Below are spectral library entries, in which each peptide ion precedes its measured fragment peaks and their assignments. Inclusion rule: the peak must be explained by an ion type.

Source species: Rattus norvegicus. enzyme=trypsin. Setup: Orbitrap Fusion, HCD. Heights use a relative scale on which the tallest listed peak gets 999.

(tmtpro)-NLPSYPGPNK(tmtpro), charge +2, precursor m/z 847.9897
136.0756	36	imm(Y)
155.0814	17	int. PG
185.0921	30	int. PS
305.2144	198	cleaved tag
330.1448	40	int. PSY-18
348.1555	19	int. PSY
366.1769	54	int. PGPN
391.2623	99	a(1)
408.7486	86	y(5)^2+
419.2573	999	b(1)
451.3199	224	y(1)
490.2751	29	y(6)^2+
504.3463	362	a(2)
532.3414	564	b(2)
565.3622	35	y(2)
629.3942	39	b(3)
662.4155	281	y(3)
688.4308	44	a(4)
698.4150	62	b(4)-18
716.4263	179	b(4)
719.4372	166	y(4)
799.4638	43	y(5)-17
816.4899	909	y(5)
851.4943	158	a(5)
861.4794	61	b(5)-18
879.4891	150	b(5)
979.5538	83	y(6)
1033.5642	25	b(7)
1066.5840	27	y(7)
1163.6381	125	y(8)
Assignment confidence: 99%

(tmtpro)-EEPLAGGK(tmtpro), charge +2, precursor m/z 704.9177
305.2147	585	cleaved tag
406.2624	999	a(1)
434.2572	595	b(1)
451.3201	583	y(1)
508.3416	132	y(2)
535.3045	216	a(2)
563.2999	541	b(2)
565.3630	400	y(3)
636.4002	301	y(4)
745.4417	178	a(4)
749.4843	64	y(5)
773.4378	250	b(4)
844.4730	150	b(5)
846.5368	461	y(6)
958.5160	82	b(7)
975.5781	61	y(7)
Assignment confidence: 99%